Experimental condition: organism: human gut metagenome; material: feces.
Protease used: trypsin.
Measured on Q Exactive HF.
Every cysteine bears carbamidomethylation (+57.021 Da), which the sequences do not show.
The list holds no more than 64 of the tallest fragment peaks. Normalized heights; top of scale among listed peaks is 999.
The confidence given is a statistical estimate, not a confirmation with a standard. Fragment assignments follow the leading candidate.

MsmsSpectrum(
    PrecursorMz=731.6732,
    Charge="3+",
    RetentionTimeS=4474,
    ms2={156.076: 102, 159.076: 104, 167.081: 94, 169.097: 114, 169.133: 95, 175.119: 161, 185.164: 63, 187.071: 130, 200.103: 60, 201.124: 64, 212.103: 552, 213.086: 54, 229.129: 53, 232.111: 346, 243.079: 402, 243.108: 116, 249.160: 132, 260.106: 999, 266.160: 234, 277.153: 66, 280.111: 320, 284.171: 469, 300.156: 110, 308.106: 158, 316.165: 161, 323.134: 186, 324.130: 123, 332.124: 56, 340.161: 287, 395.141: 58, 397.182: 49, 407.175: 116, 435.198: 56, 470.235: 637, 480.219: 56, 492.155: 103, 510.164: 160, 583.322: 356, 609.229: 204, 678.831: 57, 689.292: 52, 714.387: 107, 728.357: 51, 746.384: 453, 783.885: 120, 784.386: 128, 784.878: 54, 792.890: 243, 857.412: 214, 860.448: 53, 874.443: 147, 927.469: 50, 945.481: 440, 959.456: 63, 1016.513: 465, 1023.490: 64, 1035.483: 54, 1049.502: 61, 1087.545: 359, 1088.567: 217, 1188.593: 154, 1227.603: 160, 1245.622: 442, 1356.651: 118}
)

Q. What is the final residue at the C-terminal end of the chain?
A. The residue is lysine (K).

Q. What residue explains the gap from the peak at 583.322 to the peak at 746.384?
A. Subtraction gives 163.062, which matches the residue mass of tyrosine (Y) (163.063).

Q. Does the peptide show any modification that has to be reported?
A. Negative.

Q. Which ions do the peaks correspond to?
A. y2 +HK = 284.17; y4 +GE = 470.24; y5 +I = 583.32; y6 +Y = 746.38; y7 +Q = 874.44; y8 +A = 945.48; y9 +A = 1016.51; y10 +A = 1087.55; y11 +T = 1188.59; y12 +G = 1245.62; y15++ +PNQ = 792.89; b2 +VC = 260.11; b3 +F = 407.18; b5 +SD = 609.23; y2-H2O = 266.16; y7-NH3 = 857.41; y8-H2O = 927.47; y12-H2O = 1227.60; y13-NH3 = 1356.65; y13-NH3++ = 678.83; y15-H2O++ = 783.89; y15-NH3++ = 784.39; a2 = 232.11; internal GT = 159.08; internal GE = 187.07; internal AQ = 200.10; internal PN = 212.10; internal DP = 213.09; internal NQ = 243.11; internal YI-CO = 249.16; internal YI = 277.15; internal CF-CO = 280.11; internal IGE = 300.16; internal CF = 308.11; internal GEH = 324.13; internal PNQ = 340.16; internal CFS = 395.14; internal PNQG = 397.18; internal CFSD = 510.16; y15-NH3++ iso1 = 784.88; y10 iso1 = 1088.57

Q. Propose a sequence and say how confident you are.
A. VCFSDPNQGTAAAQYIGEHK - 99%

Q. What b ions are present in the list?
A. b2, b3 and b5.

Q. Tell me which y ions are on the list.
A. y2, y4, y5, y6, y7, y8, y9, y10, y11, y12 and y15.